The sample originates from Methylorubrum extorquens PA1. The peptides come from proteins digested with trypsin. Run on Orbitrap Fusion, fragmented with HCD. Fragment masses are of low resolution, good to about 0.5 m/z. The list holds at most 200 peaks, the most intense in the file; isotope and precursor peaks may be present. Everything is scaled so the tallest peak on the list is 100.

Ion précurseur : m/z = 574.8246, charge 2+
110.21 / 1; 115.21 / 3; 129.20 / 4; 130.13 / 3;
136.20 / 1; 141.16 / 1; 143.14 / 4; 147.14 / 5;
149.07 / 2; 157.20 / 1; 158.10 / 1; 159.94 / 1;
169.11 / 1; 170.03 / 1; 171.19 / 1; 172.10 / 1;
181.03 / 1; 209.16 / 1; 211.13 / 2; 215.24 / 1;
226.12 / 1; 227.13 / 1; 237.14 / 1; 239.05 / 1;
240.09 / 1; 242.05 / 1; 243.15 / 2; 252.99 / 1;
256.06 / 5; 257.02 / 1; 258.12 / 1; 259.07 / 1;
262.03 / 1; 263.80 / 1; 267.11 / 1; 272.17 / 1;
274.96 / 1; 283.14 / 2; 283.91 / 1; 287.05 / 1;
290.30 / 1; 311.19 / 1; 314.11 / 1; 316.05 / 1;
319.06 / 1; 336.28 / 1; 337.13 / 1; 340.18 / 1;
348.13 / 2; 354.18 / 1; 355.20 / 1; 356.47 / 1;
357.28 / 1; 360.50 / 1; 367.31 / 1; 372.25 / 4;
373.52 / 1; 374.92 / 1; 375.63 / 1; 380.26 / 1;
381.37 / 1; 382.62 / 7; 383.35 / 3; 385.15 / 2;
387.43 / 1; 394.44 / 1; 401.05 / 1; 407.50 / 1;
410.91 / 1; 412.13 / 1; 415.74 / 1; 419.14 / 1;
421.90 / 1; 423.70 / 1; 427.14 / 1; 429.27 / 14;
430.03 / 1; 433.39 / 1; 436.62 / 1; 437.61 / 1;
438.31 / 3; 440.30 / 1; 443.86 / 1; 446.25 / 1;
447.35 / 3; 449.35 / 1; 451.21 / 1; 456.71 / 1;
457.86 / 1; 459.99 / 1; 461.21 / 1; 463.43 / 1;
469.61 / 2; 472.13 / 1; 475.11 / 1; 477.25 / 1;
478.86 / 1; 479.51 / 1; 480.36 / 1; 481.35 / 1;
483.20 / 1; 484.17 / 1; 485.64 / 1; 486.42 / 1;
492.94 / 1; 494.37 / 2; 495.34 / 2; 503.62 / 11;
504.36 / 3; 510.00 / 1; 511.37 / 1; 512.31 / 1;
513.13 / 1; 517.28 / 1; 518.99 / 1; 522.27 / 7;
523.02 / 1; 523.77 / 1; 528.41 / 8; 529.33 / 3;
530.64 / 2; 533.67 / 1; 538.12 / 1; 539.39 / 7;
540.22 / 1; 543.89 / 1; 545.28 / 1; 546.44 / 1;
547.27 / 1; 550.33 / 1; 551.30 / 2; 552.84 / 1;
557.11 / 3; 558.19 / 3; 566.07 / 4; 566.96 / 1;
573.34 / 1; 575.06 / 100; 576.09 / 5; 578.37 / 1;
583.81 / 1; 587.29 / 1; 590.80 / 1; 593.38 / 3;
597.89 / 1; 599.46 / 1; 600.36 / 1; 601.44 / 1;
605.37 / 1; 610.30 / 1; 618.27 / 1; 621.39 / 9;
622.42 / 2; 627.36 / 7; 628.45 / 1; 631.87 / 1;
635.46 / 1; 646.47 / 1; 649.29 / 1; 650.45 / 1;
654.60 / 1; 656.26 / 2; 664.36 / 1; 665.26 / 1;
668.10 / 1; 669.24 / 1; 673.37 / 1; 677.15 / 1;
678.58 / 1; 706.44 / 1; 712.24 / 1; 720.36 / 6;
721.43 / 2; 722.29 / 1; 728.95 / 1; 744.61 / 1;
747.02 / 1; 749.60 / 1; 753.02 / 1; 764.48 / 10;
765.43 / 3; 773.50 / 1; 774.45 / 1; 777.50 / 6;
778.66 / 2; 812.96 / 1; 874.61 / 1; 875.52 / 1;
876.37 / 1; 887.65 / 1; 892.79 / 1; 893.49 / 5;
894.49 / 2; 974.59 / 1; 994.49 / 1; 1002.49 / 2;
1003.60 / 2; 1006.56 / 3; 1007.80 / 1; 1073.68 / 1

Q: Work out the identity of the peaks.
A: 115.21 (a2) | 129.20 (y1-H2O) | 143.14 (b2) | 147.14 (y1) | 256.06 (b3) | 354.18 (y3-H2O) | 357.28 (a4) | 367.31 (b4-H2O) | 372.25 (y3) | 382.62 (y7++) | 385.15 (b4) | 429.27 (y4) | 447.35 (y8++) | 522.27 (b5) | 528.41 (y5) | 529.33 (y5 M+1) | 539.39 (y10++) | 566.07 (precursor-H2O++) | 593.38 (a6) | 621.39 (b6) | 622.42 (b6 M+1) | 627.36 (y6) | 628.45 (y6 M+1) | 720.36 (b7) | 721.43 (b7 M+1) | 764.48 (y7) | 765.43 (y7 M+1) | 777.50 (b8) | 778.66 (b8 M+1) | 875.52 (y8-H2O) | 876.37 (y8-H2O M+1) | 893.49 (y8) | 894.49 (y8 M+1) | 1002.49 (b10) | 1006.56 (y9)

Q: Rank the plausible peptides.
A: AALEHVVGPQK [0.99]

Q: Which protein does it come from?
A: PTS fructose transporter subunit IIA (BK022_20445, A0A1S1P2A8), residues 18 to 28.

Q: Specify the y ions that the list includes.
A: y1, y3, y4, y5, y6, y7, y8, y9 and y10.

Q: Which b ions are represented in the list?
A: b2, b3, b4, b5, b6, b7, b8 and b10.

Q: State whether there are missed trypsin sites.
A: Zero.